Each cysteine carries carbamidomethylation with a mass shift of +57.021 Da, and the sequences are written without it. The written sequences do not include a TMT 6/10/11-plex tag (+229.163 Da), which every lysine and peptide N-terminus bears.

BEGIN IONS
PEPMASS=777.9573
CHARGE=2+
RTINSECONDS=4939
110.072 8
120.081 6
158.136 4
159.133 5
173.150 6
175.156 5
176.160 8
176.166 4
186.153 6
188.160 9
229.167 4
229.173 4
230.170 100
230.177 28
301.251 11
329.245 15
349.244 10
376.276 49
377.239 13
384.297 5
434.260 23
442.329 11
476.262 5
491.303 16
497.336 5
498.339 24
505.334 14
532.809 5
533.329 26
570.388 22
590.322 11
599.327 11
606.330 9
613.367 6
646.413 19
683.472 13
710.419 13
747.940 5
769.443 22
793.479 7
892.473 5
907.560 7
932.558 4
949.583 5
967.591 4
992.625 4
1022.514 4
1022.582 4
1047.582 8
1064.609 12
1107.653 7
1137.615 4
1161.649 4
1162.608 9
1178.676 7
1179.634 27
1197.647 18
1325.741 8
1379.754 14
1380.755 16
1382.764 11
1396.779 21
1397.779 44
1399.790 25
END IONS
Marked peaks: y1 (376.276), y2 (491.303), y3 (606.330), y6 (1022.582), y8 (1178.676), b1 (377.239), b2 (434.260), b3 (533.329), b4 (646.413), b5 (793.479), b6 (949.583), b7 (1064.609), b7(2+) (532.809), b8 (1179.634), b8(2+) (590.322), y5-NH3 (892.473), y8-NH3 (1161.649), b6-NH3 (932.558), b7-NH3 (1047.582), b8-NH3 (1162.608), a1 (349.244), a3 (505.334), p-NH3(2+) (769.443), immonium F (120.081), cleaved tag (230.170)
Proposed sequence: FGVLFRDDK
Probability: 99%
Modified residues: only the fixed ones; Calculated monoisotopic mass: 1553.8972 Da; Bonds covered: 8 of 8; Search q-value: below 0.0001; From protein: Costars family protein ABRACL (ABRACL, Q9P1F3); Position in protein: 30-38; Measured neutral mass: 1553.900 Da; Order not fixed by the main ion series: none

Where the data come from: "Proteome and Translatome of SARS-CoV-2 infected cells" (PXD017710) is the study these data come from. Organism: Homo sapiens. Experimental condition: run type: fraction series; material: cells; fraction: 7. Proteins were proteolysed with trypsin. The instrument was Q Exactive HF, and the fragmentation method was HCD.